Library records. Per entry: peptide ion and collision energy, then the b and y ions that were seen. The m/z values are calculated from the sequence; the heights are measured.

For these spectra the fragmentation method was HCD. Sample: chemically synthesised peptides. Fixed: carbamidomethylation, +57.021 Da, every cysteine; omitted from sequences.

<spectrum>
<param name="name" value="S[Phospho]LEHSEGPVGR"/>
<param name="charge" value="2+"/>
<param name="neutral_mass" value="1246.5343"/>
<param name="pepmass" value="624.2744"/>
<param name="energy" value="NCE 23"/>
<MZ>175.119 232.140 281.090 410.132 419.712 428.262 484.233 485.283 540.775 547.191 614.326 634.223 701.358 763.266 820.287 838.417 1016.408</MZ>
<I>40 110 40 60 999 60 310 300 290 190 210 60 539 160 40 350 100</I>
<ann>"y1" "y2" "b2" "b3" "y8^2" "y4" "y9^2" "y5" "y10^2" "b4" "y6" "b5" "y7" "b6" "b7" "y8" "b9"</ann>
</spectrum>

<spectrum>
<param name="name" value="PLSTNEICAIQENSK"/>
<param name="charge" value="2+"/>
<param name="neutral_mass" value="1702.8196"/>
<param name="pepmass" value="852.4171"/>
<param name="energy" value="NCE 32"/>
<MZ>147.113 211.144 234.145 298.176 348.188 477.230 605.289 642.309 718.373 755.393 789.410 949.441 986.461 1062.525 1191.567 1305.610 1493.690</MZ>
<I>589 899 320 370 490 360 579 519 370 190 240 999 290 719 320 300 689</I>
<ann>"y1" "b2" "y2" "b3" "y3" "y4" "y5" "b6" "y6" "b7" "y7" "y8" "b9" "y9" "y10" "y11" "y13"</ann>
</spectrum>

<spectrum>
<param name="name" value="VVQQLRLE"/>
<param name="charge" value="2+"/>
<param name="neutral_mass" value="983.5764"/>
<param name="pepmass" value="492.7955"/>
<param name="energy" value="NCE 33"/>
<MZ>148.060 199.144 261.145 327.203 393.727 417.246 419.269 530.330 658.388 724.446 786.447 885.515</MZ>
<I>170 250 110 60 50 210 70 260 440 50 999 160</I>
<ann>"y1" "b2" "y2" "b3" "y6^2" "y3" "b7^2" "y4" "y5" "b6" "y6" "y7"</ann>
</spectrum>

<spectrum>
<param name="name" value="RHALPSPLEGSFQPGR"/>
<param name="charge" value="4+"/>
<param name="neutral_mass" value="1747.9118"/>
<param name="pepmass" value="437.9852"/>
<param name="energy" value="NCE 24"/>
<MZ>165.100 175.119 183.106 232.140 239.648 288.174 302.664 329.193 331.690 334.522 353.530 365.204 374.690 380.217 382.540 431.563 436.759 457.252 478.288 501.280 529.791 544.280 573.307 604.320 636.323 646.841 662.373 691.352 748.374 872.510 877.416</MZ>
<I>100 50 10 40 70 10 70 999 130 40 20 130 10 80 20 20 170 250 330 170 200 50 220 140 20 20 160 40 130 30 50</I>
<ann>"y3^2" "y1" "b3^2" "y2" "b4^2" "b5^2" "y5^2" "y3" "b6^2" "b9^3" "b10^3" "b3" "y7^2" "b7^2" "b11^3" "b12^3" "b8^2" "y4" "b4" "b9^2" "b10^2" "y10^2" "b11^2" "y5" "y12^2" "b12^2" "b6" "y6" "y7" "b8" "y8"</ann>
</spectrum>

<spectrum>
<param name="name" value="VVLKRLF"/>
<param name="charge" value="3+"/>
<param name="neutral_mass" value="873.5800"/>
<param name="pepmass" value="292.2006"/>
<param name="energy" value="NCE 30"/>
<MZ>166.086 199.144 279.170 282.187 338.729 388.263 435.271 563.366 676.450</MZ>
<I>60 20 20 30 210 50 200 999 559</I>
<ann>"y1" "b2" "y2" "y4^2" "y5^2" "y6^2" "y3" "y4" "y5"</ann>
</spectrum>

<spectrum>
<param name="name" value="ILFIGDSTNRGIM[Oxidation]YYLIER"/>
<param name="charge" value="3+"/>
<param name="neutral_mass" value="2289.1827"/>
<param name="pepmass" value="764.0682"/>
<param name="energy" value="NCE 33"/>
<MZ>175.119 227.175 304.162 374.244 417.246 530.330 693.393 722.374 772.898 816.414 856.456 873.928 902.438 958.980 1003.492 1032.515 1089.057 1173.597</MZ>
<I>150 799 20 290 30 40 30 20 30 360 40 140 999 480 30 529 60 20</I>
<ann>"y1" "b2" "y2" "b3" "y3" "y4" "y5" "y11^2" "y12^2" "y13^2" "y6" "y14^2" "y15^2" "y16^2" "y7" "y17^2" "y18^2" "y9"</ann>
</spectrum>

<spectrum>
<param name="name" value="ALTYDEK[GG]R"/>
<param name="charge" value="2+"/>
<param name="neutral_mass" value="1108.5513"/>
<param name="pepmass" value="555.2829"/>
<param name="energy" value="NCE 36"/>
<MZ>175.119 185.128 286.176 412.698 417.257 463.222 546.299 661.326 824.390 925.437 1038.521</MZ>
<I>200 490 130 60 370 20 539 989 769 999 20</I>
<ann>"y1" "b2" "b3" "y5^2" "y2" "y6^2" "y3" "y4" "y5" "y6" "y7"</ann>
</spectrum>

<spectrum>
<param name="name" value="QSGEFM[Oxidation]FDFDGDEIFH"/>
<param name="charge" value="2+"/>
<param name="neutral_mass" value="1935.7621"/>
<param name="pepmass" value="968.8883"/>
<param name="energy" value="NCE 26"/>
<MZ>156.077 216.098 273.119 303.145 402.162 416.229 545.272 549.230 660.299 694.777 696.266 717.320 768.311 832.347 843.334 861.343 904.859 958.361 979.416 1094.443 1105.430 1220.456 1241.511 1388.546 1521.547 1535.615 1634.631 1721.679 1781.700</MZ>
<I>889 230 60 799 310 230 240 120 70 170 140 659 340 639 100 130 110 100 679 859 50 70 999 420 40 210 30 80 30</I>
<ann>"y1" "b2" "b3" "y2" "b4" "y3" "y4" "b5" "y5" "y11^2" "b6" "y6" "y12^2" "y7" "b7" "y14^2" "y15^2" "b8" "y8" "y9" "b9" "b10" "y10" "y11" "b13" "y12" "b14" "y14" "b15"</ann>
</spectrum>

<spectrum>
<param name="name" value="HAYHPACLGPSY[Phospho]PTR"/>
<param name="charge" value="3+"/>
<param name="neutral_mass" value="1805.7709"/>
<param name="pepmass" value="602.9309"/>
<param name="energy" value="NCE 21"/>
<MZ>175.119 339.161 400.671 419.177 429.181 475.719 485.723 504.229 509.226 565.739 649.784 717.787 799.845 800.334 835.363 857.355 1007.452 1130.470</MZ>
<I>110 490 549 649 350 869 90 769 519 350 999 140 100 589 300 649 140 110</I>
<ann>"y1" "b6^2" "y6^2" "b7^2" "y7^2" "b8^2" "y8^2" "b9^2" "b4" "y9^2" "y11^2" "b12^2" "y13^2" "y6" "y14^2" "y7" "b9" "y9"</ann>
</spectrum>

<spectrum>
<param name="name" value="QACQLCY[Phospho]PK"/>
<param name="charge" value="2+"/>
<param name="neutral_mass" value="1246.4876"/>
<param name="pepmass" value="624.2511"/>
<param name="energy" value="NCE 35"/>
<MZ>147.113 200.103 244.166 360.134 487.195 647.226 760.310 1048.399</MZ>
<I>490 90 999 220 470 659 739 100</I>
<ann>"y1" "b2" "y2" "b3" "y3" "y4" "y5" "y7"</ann>
</spectrum>